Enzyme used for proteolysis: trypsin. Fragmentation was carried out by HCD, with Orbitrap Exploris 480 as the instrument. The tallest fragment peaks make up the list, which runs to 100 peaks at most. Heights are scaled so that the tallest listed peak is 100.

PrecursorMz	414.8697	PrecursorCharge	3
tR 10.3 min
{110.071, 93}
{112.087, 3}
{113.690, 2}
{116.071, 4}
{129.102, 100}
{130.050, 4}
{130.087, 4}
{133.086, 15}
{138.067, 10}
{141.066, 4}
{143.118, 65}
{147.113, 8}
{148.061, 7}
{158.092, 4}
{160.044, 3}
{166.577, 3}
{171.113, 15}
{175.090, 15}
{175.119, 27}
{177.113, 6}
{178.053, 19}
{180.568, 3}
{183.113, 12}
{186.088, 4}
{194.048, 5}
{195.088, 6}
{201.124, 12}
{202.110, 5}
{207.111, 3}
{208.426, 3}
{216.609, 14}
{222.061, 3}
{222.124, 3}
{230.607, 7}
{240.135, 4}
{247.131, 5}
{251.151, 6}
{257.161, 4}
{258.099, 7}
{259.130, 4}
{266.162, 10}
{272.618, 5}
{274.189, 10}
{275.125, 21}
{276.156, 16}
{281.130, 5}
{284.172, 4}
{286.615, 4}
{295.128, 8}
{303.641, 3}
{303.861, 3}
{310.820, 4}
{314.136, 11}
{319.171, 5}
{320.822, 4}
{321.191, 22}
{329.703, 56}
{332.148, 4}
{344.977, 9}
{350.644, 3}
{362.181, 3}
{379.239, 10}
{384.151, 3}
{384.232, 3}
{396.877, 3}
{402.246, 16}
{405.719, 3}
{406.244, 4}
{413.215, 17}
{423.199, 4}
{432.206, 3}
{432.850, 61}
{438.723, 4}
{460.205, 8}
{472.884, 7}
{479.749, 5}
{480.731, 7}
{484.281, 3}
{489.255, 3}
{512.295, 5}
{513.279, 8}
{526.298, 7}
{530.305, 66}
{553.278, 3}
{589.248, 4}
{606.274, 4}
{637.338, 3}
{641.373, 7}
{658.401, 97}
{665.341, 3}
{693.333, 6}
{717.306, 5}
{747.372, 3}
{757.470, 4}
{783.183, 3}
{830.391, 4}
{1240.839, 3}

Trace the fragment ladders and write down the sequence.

The neutral mass calculated from the precursor m/z 414.8697 and charge 3+ is 1241.587 Da.

The y series is read from the C-terminus and starts from water plus a proton (19.018):
y1 148.061: +129.043 = E
y2 276.156: +128.095 = K
y3 413.215: +137.059 = H
y4 526.298: +113.083 = L/I
Delta mass, final y ion to intact peptide (MH+): 716.30 = a stretch that the mass alone does not identify

b series, read from the N-terminus, beginning at a proton (1.007):
b2 275.125: +274.118 = a mass that would fit H + H
b3 332.148: +57.023 = G
b4 460.205: +128.057 = Q
b5 589.248: +129.043 = E
b6 717.306: +128.058 = Q
b7 830.391: +113.085 = L/I
MH+ minus water minus the last b ion: 394.19 = a stretch that the mass alone does not identify

So far the sequence reads (274.118 Da)GQEQLHKE, with masses in place of the unread parts. Read L as L or I.

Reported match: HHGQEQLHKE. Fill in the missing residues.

Gap 274.118 -> HH (274.118)
Total: 1241.590 Da calculated, 1241.587 Da from the precursor.

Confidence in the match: near certain
Ion assignments: 110.071 = H immonium | 130.050 = y1-H2O | 138.067 = b2(2+) | 148.061 = y1 | 166.577 = b3(2+) | 207.111 = y3(2+) | 230.607 = b4(2+) | 247.131 = a2 | 259.130 = y2-NH3 | 275.125 = b2 | 276.156 = y2 | 286.615 = b5-NH3(2+) | 295.128 = b5(2+) | 314.136 = b3-H2O | 319.171 = y5-NH3(2+) | 332.148 = b3 | 350.644 = b6-NH3(2+) | 413.215 = y3 | 460.205 = b4 | 526.298 = y4 | 553.278 = y9(2+) | 589.248 = b5 | 717.306 = b6 | 830.391 = b7